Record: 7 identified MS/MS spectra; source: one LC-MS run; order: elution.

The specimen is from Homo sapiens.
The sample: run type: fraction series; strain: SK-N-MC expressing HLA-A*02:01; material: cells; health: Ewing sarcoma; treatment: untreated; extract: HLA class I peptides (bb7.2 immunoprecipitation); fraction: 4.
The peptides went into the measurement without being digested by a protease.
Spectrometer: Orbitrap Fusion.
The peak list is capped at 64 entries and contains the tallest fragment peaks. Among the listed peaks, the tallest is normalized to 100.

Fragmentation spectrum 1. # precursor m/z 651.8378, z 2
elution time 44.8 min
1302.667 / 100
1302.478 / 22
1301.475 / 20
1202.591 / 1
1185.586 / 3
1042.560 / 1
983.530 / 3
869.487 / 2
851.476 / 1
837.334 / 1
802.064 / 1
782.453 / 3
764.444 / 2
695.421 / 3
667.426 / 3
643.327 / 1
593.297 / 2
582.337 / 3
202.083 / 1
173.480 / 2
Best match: PRLTNLSSNSDV (0.90)
Calculated mass: 1301.6575 Da
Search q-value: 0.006
Species: Homo sapiens
Order not fixed by the main ion series: P1-N5, S10-D11
Peak labels: b5 (582.337), b11^2+ (593.297), precursor-17^2+ (643.327), a6 (667.426), b6 (695.421), b7-18 (764.444), b7 (782.453), b8-18 (851.476), b8 (869.487), b9 (983.530), b11 (1185.586), precursor (1302.667)

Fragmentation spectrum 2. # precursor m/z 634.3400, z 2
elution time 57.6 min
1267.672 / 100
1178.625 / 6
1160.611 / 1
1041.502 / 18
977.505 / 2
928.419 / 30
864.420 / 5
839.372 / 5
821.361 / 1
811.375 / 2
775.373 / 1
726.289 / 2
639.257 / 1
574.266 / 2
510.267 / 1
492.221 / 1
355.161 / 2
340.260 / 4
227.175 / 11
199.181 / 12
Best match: LILPEQHM(ox)SLA (0.90)
Calculated mass: 1266.6642 Da
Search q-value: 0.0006
Species: Homo sapiens
Order not fixed by the main ion series: P4-Q6, H7-L10
Peak labels: a2 (199.181), b2 (227.175), b3 (340.260), int. PEQ (355.161), int. PEQH (492.221), y5-64 (510.267), y5 (574.266), int. PEQHM(ox) (639.257), int. PEQHM(ox)S (726.289), y8-64 (864.420), y8 (928.419), y9-64 (977.505), y9 (1041.502), b10-18 (1160.611), b10 (1178.625), precursor (1267.672)

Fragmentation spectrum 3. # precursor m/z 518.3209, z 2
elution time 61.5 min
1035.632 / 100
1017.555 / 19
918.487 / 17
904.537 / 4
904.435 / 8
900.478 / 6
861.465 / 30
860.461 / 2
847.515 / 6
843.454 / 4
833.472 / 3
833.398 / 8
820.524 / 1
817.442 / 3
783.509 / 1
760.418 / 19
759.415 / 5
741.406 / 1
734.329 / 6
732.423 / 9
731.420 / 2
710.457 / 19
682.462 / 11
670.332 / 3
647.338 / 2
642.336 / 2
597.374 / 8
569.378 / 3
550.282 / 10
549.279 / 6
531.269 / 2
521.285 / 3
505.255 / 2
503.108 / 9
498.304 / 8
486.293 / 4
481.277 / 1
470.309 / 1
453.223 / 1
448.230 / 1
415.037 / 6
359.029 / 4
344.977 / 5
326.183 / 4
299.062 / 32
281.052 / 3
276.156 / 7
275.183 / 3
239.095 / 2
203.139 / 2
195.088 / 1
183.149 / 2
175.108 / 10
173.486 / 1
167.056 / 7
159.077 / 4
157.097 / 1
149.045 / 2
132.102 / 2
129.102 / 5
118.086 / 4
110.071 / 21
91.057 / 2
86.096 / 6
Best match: RVIEVLHGL (0.98)
Calculated mass: 1034.6237 Da
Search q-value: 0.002
Species: Homo sapiens
Order not fixed by the main ion series: R1-E4
Peak labels: L/I immonium (86.096), H immonium (110.071), y1 (132.102), y3 (326.183), a4 (470.309), b4-17 (481.277), b4 (498.304), a5 (569.378), b5 (597.374), a6 (682.462), b6 (710.457), b7 (847.515), b8 (904.537), precursor (1035.632)

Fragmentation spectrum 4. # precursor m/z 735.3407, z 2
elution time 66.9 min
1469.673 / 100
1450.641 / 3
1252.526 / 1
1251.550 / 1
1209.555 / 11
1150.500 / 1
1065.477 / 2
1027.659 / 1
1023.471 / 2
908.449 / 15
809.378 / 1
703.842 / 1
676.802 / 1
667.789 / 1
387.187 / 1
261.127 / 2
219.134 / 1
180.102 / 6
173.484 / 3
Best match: IM(ox)WDPDRYGTTV (0.99)
Calculated mass: 1468.6657 Da
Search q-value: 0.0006
Species: Homo sapiens
Order not fixed by the main ion series: I1-M2, P5-G9
Peak labels: y2 (219.134), b2 (261.127), b11^2+ (676.802), y8 (908.449), y9 (1023.471), b9 (1150.500), y10 (1209.555), b10 (1251.550), precursor (1469.673)

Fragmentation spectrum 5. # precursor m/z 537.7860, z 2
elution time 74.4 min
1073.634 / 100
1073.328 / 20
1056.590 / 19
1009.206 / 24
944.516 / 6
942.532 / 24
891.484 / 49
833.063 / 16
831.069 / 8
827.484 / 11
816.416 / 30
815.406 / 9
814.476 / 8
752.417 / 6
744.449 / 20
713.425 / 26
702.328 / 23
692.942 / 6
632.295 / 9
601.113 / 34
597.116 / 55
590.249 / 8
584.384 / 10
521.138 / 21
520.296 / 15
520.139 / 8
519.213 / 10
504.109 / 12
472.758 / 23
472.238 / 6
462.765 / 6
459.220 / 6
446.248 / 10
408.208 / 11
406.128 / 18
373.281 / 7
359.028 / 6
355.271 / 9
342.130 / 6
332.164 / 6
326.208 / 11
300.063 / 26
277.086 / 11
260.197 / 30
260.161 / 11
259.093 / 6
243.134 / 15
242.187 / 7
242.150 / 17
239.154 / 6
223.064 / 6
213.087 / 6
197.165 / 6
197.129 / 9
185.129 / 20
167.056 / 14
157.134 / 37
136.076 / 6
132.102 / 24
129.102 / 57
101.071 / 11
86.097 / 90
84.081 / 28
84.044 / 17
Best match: AM(ox)GAGAVGALQL (0.90)
Calculated mass: 1073.5539 Da
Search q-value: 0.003
Species: Homo sapiens
Order not fixed by the main ion series: A1-A9
Peak labels: Q-17 immonium (84.044), L/I immonium (86.097), Q immonium (101.071), y1 (132.102), y2-18 (242.150), y2-17 (243.134), y2 (260.161), b9 (702.328), b10 (815.406)
Further peaks fit a co-eluting peptide: ALM(ox)EEILKL (2+), giving b2 (185.129), y2 (260.197), b3 (332.164), y3 (373.281), b5 (590.249), y6 (744.449), b7 (816.416), y7 (891.484), b8 (944.516)

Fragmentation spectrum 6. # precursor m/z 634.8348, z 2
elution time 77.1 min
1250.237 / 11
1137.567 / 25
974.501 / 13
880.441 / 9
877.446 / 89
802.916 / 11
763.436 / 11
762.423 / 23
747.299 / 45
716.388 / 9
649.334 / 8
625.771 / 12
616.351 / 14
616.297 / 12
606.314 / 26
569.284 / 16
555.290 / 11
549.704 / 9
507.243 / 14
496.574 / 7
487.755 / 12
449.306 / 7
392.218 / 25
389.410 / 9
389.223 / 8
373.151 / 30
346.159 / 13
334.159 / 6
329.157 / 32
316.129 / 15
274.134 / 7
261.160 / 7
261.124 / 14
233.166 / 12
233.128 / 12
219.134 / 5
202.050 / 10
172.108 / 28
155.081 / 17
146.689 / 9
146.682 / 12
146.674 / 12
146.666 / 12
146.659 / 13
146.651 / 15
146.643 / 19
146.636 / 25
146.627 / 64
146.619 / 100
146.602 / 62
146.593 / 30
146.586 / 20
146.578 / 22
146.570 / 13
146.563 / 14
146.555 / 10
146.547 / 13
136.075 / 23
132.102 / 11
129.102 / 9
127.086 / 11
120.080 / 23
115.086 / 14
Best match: KLM(ox)PYLDPYI (0.99)
Calculated mass: 1267.6522 Da
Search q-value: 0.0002
Species: Homo sapiens
Order not fixed by the main ion series: K1-M3, P4-Y5
Peak labels: y1 (132.102), Y immonium (136.075), b3 (389.223), y3 (392.218), b8^2+ (487.755), y4 (507.243), b9^2+ (569.284), b5 (649.334), b6 (762.423), b7 (877.446), y7 (880.441), b8 (974.501), b9 (1137.567)

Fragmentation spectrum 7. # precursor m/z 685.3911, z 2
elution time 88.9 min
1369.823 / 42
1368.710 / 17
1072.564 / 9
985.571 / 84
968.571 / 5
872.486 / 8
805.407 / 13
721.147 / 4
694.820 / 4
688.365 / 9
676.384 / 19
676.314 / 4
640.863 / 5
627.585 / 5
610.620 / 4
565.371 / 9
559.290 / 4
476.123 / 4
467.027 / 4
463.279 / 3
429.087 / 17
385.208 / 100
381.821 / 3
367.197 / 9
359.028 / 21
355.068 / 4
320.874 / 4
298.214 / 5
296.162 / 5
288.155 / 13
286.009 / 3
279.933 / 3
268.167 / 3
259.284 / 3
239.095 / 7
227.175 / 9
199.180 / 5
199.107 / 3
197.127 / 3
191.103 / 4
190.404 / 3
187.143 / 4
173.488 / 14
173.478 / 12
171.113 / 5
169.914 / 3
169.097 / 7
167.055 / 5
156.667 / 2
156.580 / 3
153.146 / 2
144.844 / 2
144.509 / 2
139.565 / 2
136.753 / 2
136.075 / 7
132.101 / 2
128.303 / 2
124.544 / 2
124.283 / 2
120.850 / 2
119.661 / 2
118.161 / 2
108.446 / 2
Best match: ILAPAVGSYLPPTA (0.99)
Calculated mass: 1368.7653 Da
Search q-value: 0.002
Species: Homo sapiens
Order not fixed by the main ion series: P4-V6, G7-Y9, T13-A14
Peak labels: Y immonium (136.075), int. AP (169.097), int. AV (171.113), y2 (191.103), int. PT (199.107), a2 (199.180), b2 (227.175), int. PAV (268.167), y3 (288.155), int. PPT (296.162), b3 (298.214), y4-18 (367.197), y4 (385.208), b6 (565.371), precursor-18^2+ (676.384), y8 (805.407), b9 (872.486), b10 (985.571), y11 (1072.564)